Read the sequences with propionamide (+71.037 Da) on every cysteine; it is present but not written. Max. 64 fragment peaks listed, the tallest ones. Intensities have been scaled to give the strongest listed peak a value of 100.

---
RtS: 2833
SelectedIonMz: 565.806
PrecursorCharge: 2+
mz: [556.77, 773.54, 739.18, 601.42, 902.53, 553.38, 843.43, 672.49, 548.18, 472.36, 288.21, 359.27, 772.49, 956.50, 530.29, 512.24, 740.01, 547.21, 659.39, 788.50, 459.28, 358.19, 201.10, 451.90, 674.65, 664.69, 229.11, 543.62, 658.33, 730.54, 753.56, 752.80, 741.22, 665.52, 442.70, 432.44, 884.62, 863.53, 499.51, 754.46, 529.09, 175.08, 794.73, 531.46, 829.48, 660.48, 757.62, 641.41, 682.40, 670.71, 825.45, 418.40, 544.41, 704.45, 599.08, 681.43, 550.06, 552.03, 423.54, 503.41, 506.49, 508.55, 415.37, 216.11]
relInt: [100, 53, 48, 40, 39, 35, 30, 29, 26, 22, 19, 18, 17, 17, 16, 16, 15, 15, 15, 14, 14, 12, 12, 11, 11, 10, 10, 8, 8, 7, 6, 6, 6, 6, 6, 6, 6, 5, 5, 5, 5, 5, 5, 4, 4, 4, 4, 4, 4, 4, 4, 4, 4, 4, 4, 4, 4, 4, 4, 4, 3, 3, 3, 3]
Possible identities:
- DLETAELAIR (firm)
Chemical formula: C48H83N13O18
Matched intensity: 61%
Bond coverage: 8 of 9
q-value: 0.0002
Precursor neutral mass: 1129.597 Da
Order not fixed by the main ion series: D1-L2
Peaks accounted for: precursor-H2O²⁺ at 556.77 | y(7) at 773.54 | y(5) at 601.42 | y(8) at 902.53 | b(8) at 843.43 | y(6) at 672.49 | y(4) at 472.36 | y(2) at 288.21 | y(3) at 359.27 | b(7) at 772.49 | b(9) at 956.50 | b(5) at 530.29 | b(5)-H2O at 512.24 | b(6) at 659.39 | b(4) at 459.28 | b(3) at 358.19 | a(2) at 201.10 | y(8)²⁺ at 451.90 | b(2) at 229.11 | y(8)-H2O at 884.62 | y(1) at 175.08 | b(5) 13C at 531.46 | b(6) 13C at 660.48 | b(6)-H2O at 641.41 | b(8)-H2O at 825.45

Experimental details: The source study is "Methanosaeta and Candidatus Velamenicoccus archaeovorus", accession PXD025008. The protein sample was treated with trypsin for digestion. The fragmentation method was CID, and the measurements were made on LTQ Orbitrap Velos. Fragment masses are of low resolution, good to about 0.5 m/z.